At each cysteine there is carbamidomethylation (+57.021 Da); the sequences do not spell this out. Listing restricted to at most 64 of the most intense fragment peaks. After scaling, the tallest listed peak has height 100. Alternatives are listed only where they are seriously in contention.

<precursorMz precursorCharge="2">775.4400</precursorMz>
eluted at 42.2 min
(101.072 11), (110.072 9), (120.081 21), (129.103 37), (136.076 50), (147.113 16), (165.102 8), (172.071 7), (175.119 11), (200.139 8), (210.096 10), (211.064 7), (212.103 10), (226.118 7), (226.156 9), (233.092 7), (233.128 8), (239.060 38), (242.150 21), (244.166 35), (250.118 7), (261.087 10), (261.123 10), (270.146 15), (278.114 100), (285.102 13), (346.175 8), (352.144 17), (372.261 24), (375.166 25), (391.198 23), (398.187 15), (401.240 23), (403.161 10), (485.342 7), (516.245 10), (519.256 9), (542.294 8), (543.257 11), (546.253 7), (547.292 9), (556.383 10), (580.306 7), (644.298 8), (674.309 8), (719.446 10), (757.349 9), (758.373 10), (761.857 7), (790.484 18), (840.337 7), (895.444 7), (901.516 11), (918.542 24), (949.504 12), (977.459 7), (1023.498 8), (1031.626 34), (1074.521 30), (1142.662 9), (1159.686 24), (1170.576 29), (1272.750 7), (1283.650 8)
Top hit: YNIQLQAYAIKPK 99%
Theoretical neutral mass: 1548.8664 Da | Error: -0.6 ppm | Share of listed intensity explained: 50% | Backbone bonds with an ion: 11 of 12 | Source protein: Uncharacterized protein LOC116290172 (LOC116290172, A0A6P8H9A9) | Measured neutral mass: 1548.865 Da | Order not shown by the fragments: Y1-N2
Fragment ions:
(101.072 11) "immonium Q", (110.072 9) "unassigned", (120.081 21) "unassigned", (129.103 37) "y1-H2O", (136.076 50) "immonium Y", (147.113 16) "y1", (165.102 8) "unassigned", (172.071 7) "unassigned", (175.119 11) "unassigned", (200.139 8) "unassigned", (210.096 10) "unassigned", (211.064 7) "unassigned", (212.103 10) "unassigned", (226.118 7) "unassigned", (226.156 9) "y2-H2O", (233.092 7) "unassigned", (233.128 8) "unassigned", (239.060 38) "unassigned", (242.150 21) "internal-IQ", (244.166 35) "y2", (250.118 7) "a2", (261.087 10) "b2-NH3", (261.123 10) "unassigned", (270.146 15) "unassigned", (278.114 100) "b2", (285.102 13) "unassigned", (346.175 8) "unassigned", (352.144 17) "unassigned", (372.261 24) "y3", (375.166 25) "unassigned", (391.198 23) "b3", (398.187 15) "unassigned", (401.240 23) "unassigned", (403.161 10) "unassigned", (485.342 7) "y4", (516.245 10) "unassigned", (519.256 9) "b4", (542.294 8) "unassigned", (543.257 11) "unassigned", (546.253 7) "unassigned", (547.292 9) "unassigned", (556.383 10) "y5", (580.306 7) "unassigned", (644.298 8) "unassigned", (674.309 8) "unassigned", (719.446 10) "y6", (757.349 9) "unassigned", (758.373 10) "unassigned", (761.857 7) "unassigned", (790.484 18) "y7", (840.337 7) "unassigned", (895.444 7) "unassigned", (901.516 11) "y8-NH3", (918.542 24) "y8", (949.504 12) "unassigned", (977.459 7) "unassigned", (1023.498 8) "unassigned", (1031.626 34) "y9", (1074.521 30) "unassigned", (1142.662 9) "y10-NH3", (1159.686 24) "y10", (1170.576 29) "unassigned", (1272.750 7) "unassigned", (1283.650 8) "unassigned"

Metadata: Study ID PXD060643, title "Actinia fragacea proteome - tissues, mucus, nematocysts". Biological source: Actinia fragacea. Protease for the digest: trypsin. Instrument = Q Exactive HF; fragmentation = HCD.